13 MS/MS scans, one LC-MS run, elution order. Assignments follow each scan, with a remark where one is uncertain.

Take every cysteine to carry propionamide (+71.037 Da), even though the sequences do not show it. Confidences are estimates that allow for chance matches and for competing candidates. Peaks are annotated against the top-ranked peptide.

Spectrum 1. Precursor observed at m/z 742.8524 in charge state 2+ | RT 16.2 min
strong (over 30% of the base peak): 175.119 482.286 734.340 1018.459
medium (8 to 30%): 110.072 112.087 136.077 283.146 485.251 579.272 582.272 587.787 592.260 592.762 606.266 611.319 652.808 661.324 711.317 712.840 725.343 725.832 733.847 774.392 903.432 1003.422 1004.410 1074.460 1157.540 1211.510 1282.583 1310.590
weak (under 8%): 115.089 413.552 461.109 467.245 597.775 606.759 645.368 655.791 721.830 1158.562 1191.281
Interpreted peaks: 110.07: Imm-H; 112.09: Imm-R-NH3; 136.08: Imm-Y; 175.12: y1; 283.15: a2; 467.25: b3; 482.29: y4; 579.27: y9-NH3^2; 582.27: b4; 587.79: y9^2; 606.27: b9^2; 611.32: y5; 652.81: y10-NH3^2; 655.79: b10^2; 661.32: y10^2; 711.32: b5; 733.85: precursor-H2O^2; 734.34: precursor-NH3^2; 774.39: y6; 903.43: y7; 1003.42: b7; 1018.46: y8; 1074.46: b8; 1157.54: y9-NH3; 1211.51: b9; 1310.59: b10
Hits:
1. YFRDEYEAHVR (confidence 99%)
Monoisotopic mass: 1483.6844 Da

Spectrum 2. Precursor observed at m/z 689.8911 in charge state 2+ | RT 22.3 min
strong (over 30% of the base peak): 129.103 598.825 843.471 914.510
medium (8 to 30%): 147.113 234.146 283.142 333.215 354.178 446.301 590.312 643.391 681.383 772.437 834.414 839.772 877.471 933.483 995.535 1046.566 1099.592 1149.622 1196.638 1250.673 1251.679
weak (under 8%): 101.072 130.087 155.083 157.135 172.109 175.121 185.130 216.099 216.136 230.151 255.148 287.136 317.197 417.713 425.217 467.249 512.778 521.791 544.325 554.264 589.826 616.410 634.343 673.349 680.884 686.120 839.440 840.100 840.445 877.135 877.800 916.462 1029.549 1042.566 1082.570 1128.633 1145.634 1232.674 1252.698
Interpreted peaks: 129.10: y1-H2O; 130.09: y1-NH3; 147.11: y1; 216.14: y2-H2O; 230.15: b2; 234.15: y2; 333.22: y3; 417.71: b8^2; 446.30: y4; 467.25: b9^2; 616.41: y6; 680.88: precursor-H2O^2; 681.38: precursor-NH3^2; 834.41: b8; 916.46: b9-NH3; 933.48: b9; 1029.55: b10-NH3; 1046.57: b10; 1145.63: b11; 1149.62: y11; 1232.67: b12; 1250.67: y12; 1251.68: y12 M+1
Hits:
1. KTGNTNFAVLVSK (confidence 99%)
Monoisotopic mass: 1377.7616 Da
Likely also present: LAPGQAAEVNLAAR/2 at m/z 690.89, with 175.12: y1; 185.13: b2; 317.20: y3; 544.33: y5; 643.39: y6; 772.44: y7; 843.47: y8; 914.51: y9; 1042.57: y10; 1099.59: y11; 1196.64: y12

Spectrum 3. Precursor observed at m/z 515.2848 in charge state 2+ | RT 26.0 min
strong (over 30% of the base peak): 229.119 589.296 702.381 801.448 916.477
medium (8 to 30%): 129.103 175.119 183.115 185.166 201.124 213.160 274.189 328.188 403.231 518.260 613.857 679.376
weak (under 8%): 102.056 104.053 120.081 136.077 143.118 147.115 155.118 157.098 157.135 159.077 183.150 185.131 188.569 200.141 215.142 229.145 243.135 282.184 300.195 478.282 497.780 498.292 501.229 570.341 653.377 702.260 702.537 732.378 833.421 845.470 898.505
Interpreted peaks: 102.06: Imm-E; 157.14: int(LA-CO); 175.12: y1; 185.13: int(LA); 185.17: int(VL-CO); 201.12: a2; 213.16: int(VL); 229.12: b2; 274.19: y2; 300.20: a3; 328.19: b3; 403.23: y3; 501.23: y4-NH3; 518.26: y4; 589.30: y5; 702.38: y6; 801.45: y7; 916.48: y8
Hits:
1. LDVLADEVR (confidence 99%)
Monoisotopic mass: 1028.5502 Da

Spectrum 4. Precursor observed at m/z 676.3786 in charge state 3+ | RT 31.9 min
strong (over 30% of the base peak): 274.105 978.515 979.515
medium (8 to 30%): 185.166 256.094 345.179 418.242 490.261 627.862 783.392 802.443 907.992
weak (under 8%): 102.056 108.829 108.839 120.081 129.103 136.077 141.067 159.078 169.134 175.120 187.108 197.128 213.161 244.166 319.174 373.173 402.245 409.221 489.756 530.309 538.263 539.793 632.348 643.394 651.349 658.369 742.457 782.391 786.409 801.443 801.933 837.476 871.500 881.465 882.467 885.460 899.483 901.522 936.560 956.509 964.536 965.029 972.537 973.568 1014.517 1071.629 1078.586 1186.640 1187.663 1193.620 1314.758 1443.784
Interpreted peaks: 102.06: Imm-E; 175.12: y1; 185.17: a2; 213.16: b2; 373.17: int(EKD); 402.25: y3; 530.31: y4; 643.39: y5; 742.46: y6; 801.44: y14^2; 871.50: y7; 899.48: y17-NH3^2; 907.99: y17^2; 956.51: b10; 964.54: y18^2; 965.03: y18^2 M+1; 972.54: y8; 1071.63: y9; 1186.64: y10; 1314.76: y11; 1443.78: y12
Hits:
1. VIGGVSAEKDVTEVIQLNR (confidence 99%)
Monoisotopic mass: 2026.1059 Da

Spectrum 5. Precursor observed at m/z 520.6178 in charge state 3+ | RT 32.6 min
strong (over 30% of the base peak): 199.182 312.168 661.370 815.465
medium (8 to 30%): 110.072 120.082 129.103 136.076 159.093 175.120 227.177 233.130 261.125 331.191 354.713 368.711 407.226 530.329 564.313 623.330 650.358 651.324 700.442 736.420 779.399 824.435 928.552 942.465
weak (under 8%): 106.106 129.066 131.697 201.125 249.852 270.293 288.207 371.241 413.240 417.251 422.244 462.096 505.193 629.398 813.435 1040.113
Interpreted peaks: 110.07: Imm-H; 120.08: Imm-F; 136.08: Imm-Y; 175.12: y1; 312.17: b5^2; 331.19: y5^2; 368.71: b6^2; 371.24: b3; 564.31: y4; 623.33: b5; 661.37: y5; 736.42: b6; 824.44: y6
Hits:
1. RTLHDLYPELFR (confidence 99%)
Monoisotopic mass: 1558.8256 Da
Likely also present: ILDAVIELR/2 at m/z 521.32, with 227.18: b2; 288.21: y2; 413.24: b4; 417.25: y3; 530.33: y4; 629.40: y5; 700.44: y6; 815.47: y7; 928.55: y8

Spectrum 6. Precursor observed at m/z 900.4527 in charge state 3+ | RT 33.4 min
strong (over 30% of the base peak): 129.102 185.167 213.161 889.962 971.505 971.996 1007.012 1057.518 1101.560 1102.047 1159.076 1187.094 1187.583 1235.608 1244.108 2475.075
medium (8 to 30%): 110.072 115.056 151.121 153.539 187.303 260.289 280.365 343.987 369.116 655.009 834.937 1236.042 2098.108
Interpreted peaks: 185.17: a2; 213.16: b2; 889.96: y16^2; 971.51: y17^2; 1007.01: y18^2; 1057.52: y19^2; 1187.09: y22^2; 1235.61: y23-NH3^2; 1244.11: y23^2
Hits:
1. VINGDSTAYAYTNDLSREGLLEAAR (confidence 60%)

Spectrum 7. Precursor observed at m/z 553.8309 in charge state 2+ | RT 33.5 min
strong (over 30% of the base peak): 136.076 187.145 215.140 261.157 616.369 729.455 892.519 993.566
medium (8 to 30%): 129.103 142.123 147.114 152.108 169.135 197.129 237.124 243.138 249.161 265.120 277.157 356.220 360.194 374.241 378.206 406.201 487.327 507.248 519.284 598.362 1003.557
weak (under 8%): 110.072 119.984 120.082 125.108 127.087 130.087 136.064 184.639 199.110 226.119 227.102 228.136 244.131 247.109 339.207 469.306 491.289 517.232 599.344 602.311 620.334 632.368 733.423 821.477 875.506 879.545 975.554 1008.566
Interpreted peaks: 129.10: y1-H2O; 130.09: y1-NH3; 136.08: Imm-Y; 147.11: y1; 187.15: a2; 197.13: b2-H2O; 215.14: b2; 228.14: int(LN); 237.12: int(TY-CO); 244.13: y2-NH3; 247.11: int(TY-H2O); 249.16: int(YI-CO); 261.16: y2; 265.12: int(TY); 277.16: int(YI); 356.22: int(IEL); 360.19: b3-H2O; 374.24: y3; 378.21: b3; 406.20: int(YIE); 469.31: int(IELL); 487.33: y4; 491.29: b4; 507.25: int(TYIE); 519.28: int(YIEL); 598.36: y5-H2O; 599.34: y5-NH3; 616.37: y5; 620.33: b5; 729.46: y6; 733.42: b6; 892.52: y7; 975.55: y8-H2O; 993.57: y8
Hits:
1. LTYIELLNK (confidence 99%)
Monoisotopic mass: 1105.6383 Da

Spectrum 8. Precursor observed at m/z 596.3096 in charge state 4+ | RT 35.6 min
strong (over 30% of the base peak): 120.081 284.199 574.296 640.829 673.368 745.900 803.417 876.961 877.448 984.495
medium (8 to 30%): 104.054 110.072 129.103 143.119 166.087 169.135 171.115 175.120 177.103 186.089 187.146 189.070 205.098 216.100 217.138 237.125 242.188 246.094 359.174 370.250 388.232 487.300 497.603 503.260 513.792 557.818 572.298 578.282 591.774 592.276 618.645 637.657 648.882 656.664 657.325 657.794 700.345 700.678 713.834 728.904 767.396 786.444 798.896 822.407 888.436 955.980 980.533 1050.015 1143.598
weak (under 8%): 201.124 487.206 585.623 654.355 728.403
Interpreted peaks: 104.05: Imm-M; 110.07: Imm-H; 120.08: Imm-F; 143.12: a2; 171.12: b2; 175.12: y1; 189.07: int(MG); 216.10: int(GGT); 246.09: int(MGG); 284.20: b3; 359.17: int(GIMG); 497.60: y14^3; 503.26: y5; 572.30: y11^2; 574.30: y6; 618.65: y17^3; 637.66: y18^3; 640.83: y12^2; 656.66: y19^3; 673.37: y7; 700.35: y20^3; 700.68: y20^3 M+1; 745.90: y14^2; 786.44: y8; 798.90: b15^2; 803.42: y15^2; 876.96: y16^2; 955.98: y18^2; 980.53: y10; 984.50: y19^2; 1050.02: y20^2; 1143.60: y11
Hits:
1. LGIMGGTFDPIHYGHLVAAEGAR (confidence 99%)
Monoisotopic mass: 2381.1950 Da

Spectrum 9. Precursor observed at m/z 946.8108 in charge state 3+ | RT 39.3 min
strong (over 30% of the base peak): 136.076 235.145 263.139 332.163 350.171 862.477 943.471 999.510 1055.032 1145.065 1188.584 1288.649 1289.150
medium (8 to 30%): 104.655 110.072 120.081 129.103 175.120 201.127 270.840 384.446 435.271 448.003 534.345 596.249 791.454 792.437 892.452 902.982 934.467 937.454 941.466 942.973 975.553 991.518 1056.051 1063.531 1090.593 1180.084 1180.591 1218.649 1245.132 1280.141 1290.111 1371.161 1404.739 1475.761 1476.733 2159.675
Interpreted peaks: 110.07: Imm-H; 120.08: Imm-F; 136.08: Imm-Y; 175.12: y1; 235.15: a2; 263.14: b2; 332.16: b3-H2O; 350.17: b3; 435.27: y3; 534.35: y4; 791.45: y6; 862.48: y7; 892.45: y16^2; 934.47: y17-NH3^2; 937.45: b8-NH3; 942.97: y17^2; 943.47: y17^2 M+1; 975.55: y8; 999.51: y18^2; 1055.03: y19-NH3^2; 1063.53: y19^2; 1090.59: y9; 1145.07: y20^2; 1180.08: y21-NH3^2; 1180.59: y21-NH3^2 M+1; 1188.58: y21^2; 1218.65: y10; 1245.13: y22^2; 1280.14: y23-NH3^2; 1288.65: y23^2; 1289.15: y23^2 M+1; 1404.74: y12; 1475.76: y13
Hits:
1. VYSLSYQLTGNHADAQDLAQEVFIR (confidence 99%)
Monoisotopic mass: 2837.3984 Da

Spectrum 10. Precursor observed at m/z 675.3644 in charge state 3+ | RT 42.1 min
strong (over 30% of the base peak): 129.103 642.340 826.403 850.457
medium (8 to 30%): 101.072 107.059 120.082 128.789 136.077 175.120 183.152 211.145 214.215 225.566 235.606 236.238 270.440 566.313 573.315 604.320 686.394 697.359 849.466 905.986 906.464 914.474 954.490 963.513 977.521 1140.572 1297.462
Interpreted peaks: 101.07: Imm-Q; 120.08: Imm-F; 175.12: y1; 566.31: y4; 642.34: y15^3; 697.36: y5; 826.40: y6; 850.46: y13^2; 905.99: y14-NH3^2; 914.47: y14^2; 954.49: y7
Hits:
1. VPQKDIELFKEMLFMR (confidence 90%)
Monoisotopic mass: 2023.0635 Da

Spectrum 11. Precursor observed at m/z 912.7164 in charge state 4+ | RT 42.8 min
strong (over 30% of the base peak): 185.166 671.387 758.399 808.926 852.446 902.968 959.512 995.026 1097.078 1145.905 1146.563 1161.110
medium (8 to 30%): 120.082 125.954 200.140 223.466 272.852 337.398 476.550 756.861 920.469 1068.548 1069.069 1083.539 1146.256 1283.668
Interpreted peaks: 120.08: Imm-F; 185.17: a2; 671.39: y6; 756.86: b13^2; 758.40: y13^2; 808.93: y14^2; 852.45: y15^2; 902.97: y16^2; 959.51: y17^2; 995.03: y18^2; 1068.55: y19^2; 1083.54: b9; 1097.08: y20^2; 1145.91: y30^3; 1161.11: y21^2
Hits:
1. IVNETQFHNPFQGFALTSTPSEIRFDPLTGQR (confidence 90%)
Monoisotopic mass: 3646.8168 Da

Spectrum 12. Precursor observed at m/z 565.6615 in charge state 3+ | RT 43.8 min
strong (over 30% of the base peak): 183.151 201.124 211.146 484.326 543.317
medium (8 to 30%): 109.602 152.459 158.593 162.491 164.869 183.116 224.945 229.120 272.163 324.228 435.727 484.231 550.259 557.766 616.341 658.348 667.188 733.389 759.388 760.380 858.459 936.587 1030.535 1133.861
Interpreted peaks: 183.15: int(IP-CO); 201.12: a2; 211.15: int(IP); 229.12: b2; 272.16: y5^2; 324.23: int(IPI); 543.32: y5; 658.35: y6; 759.39: y7; 858.46: y8; 936.59: b9; 1030.54: y10
Hits:
1. DIPILITAVTDPVEAK (confidence 90%)
Monoisotopic mass: 1693.9502 Da

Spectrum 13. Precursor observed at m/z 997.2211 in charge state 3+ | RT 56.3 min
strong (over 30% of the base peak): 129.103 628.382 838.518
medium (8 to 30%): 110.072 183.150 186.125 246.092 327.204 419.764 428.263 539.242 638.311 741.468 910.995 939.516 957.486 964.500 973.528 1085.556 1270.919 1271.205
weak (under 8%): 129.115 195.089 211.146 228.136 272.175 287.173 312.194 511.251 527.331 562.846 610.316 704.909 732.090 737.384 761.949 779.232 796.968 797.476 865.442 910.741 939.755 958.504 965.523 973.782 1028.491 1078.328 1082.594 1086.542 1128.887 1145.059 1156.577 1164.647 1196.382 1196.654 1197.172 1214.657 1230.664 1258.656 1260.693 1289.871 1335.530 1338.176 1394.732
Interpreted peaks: 129.12: Imm-R; 211.15: b2-NH3; 272.18: y2; 704.91: b14^2; 796.97: b16^2; 797.48: b16^2 M+1; 957.49: y10; 1085.56: y12; 1156.58: y13
Hits:
1. KVALAESPLVTALDLAAAVAGAGAEVTGGNPR (confidence 60%)

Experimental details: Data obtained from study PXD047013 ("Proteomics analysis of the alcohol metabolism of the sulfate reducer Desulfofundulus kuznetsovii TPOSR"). Origin (species): Desulfofundulus sp. TPOSR. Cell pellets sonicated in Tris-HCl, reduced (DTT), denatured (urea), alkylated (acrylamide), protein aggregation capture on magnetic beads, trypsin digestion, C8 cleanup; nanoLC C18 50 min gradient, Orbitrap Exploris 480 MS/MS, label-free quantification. Sample conditions: strain: TPOSR (DSM 110707); genome: GCF_011393055.1; material: cells; treatment: lactate (20 mM) as electron donor; time: mid-exponential phase. Digestion enzyme: trypsin. Instrument: Orbitrap Exploris 480, HCD.